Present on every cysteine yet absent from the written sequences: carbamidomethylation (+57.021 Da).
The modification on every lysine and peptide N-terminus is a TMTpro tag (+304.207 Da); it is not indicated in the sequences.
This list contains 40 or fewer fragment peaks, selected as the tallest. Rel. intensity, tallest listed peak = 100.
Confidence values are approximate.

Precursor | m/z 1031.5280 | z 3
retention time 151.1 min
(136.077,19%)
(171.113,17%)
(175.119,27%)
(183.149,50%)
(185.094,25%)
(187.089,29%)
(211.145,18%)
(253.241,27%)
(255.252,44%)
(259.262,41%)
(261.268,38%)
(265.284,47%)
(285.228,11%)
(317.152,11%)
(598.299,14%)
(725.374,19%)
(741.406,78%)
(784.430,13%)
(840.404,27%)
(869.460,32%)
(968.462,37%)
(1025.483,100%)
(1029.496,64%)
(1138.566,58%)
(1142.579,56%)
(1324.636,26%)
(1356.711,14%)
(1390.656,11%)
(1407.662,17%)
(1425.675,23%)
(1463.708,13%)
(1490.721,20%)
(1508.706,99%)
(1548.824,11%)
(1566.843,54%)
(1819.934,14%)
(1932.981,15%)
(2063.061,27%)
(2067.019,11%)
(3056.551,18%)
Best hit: QYEDQGLGETTPLTIICQPMQPLR (99%)
Modifications: only the fixed ones
Molecular formula: C128[13C]7H219N33[15N]2O43S2
Precursor mass error: -0.7 ppm
Matched intensity: 68%
Bond coverage: 14 of 23
Measured neutral mass: 3091.562 Da
Stretches of unproven order: Q1-E3, G8-E9, P12-L13, T14-I15, P19-L23
Peak identities:
1025.48 → b6
1508.71 → b11-H2O
741.41 → y6
1029.50 → y8
1138.57 → b7
1142.58 → y9
1566.84 → y13
183.15 → int. PL-CO
968.46 → b5
869.46 → y7
840.40 → b4
175.12 → y1
1324.64 → b9
1425.68 → b10
725.37 → b3
136.08 → Imm-Y
211.15 → int. PL
1407.66 → b10-H2O
171.11 → int. GL
1932.98 → b15-H2O
1356.71 → y11
1548.82 → y13-H2O

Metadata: The origin of the sample is Cricetulus griseus. Sample details: run type: fraction series; strain: CHO-K1 GS; material: cells; extract: tryptic peptides, high pH reversed-phase fraction; fraction: fraction 3. The proteins were cleaved with trypsin. MS instrument: timsTOF Pro.